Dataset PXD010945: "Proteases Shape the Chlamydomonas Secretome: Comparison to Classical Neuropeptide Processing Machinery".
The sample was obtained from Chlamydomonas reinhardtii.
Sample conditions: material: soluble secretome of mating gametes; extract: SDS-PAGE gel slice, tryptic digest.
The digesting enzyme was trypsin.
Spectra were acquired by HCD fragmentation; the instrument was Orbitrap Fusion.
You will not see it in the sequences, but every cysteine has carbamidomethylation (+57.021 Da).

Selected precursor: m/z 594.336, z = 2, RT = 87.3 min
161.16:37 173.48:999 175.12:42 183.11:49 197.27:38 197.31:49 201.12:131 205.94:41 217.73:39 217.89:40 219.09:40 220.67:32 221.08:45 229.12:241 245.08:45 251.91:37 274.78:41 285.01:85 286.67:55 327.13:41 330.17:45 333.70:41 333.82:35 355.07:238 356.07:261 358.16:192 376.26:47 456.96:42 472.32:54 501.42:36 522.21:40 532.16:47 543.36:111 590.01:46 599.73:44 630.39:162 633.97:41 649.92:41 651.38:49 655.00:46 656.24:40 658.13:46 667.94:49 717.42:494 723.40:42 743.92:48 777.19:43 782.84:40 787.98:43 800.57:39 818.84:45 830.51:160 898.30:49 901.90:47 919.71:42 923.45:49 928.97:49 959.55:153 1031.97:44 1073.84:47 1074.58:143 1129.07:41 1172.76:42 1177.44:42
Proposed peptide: IDELSSALALR (confidence 0.99)
Modifications: none
Chemical formula: C51H90N14O18
Neutral mass: 1186.657 Da
Residues the ladder does not order: L8-L10
Fragment annotation: 175.12 is y1 | 472.32 is y4 | 543.36 is y5 | 630.39 is y6 | 717.42 is y7 | 830.51 is y8 | 959.55 is y9 | 1074.58 is y10 | 229.12 is b2 | 358.16 is b3 | 201.12 is a2 | 330.17 is a3